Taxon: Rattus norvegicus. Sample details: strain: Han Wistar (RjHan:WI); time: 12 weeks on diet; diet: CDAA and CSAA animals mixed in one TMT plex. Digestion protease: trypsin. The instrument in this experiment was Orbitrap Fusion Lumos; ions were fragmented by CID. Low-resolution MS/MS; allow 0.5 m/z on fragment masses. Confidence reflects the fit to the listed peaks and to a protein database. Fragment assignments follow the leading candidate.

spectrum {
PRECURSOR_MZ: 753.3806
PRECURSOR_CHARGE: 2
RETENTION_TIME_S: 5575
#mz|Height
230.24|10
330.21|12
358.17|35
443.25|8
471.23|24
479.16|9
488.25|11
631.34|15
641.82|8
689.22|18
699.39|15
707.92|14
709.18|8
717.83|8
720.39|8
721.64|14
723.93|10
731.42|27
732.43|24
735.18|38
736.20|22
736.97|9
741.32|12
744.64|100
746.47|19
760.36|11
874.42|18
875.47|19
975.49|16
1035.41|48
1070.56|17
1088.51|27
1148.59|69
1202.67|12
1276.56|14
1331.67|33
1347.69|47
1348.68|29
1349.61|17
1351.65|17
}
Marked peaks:
m/z 744.64: precursor-H2O²⁺
m/z 1148.59: y9
m/z 1035.41: y8
m/z 358.17: b1
m/z 1331.67: b9
m/z 1088.51: b7
m/z 471.23: b2
m/z 875.47: y7
m/z 746.47: y6
m/z 874.42: b5
m/z 1070.56: b7-H2O
m/z 975.49: b6
m/z 631.34: b3
m/z 1202.67: b8
m/z 330.21: a1
m/z 760.36: b4
m/z 443.25: a2
Interpretation: [TMT6plex]-QIC[Carbamidomethyl]ENTINER (confidence 99%)
Calculated mass: 1504.7507 Da
Precursor error: -2.7 ppm
Cleavages seen: 9 of 9
Residues whose order the peaks leave open: none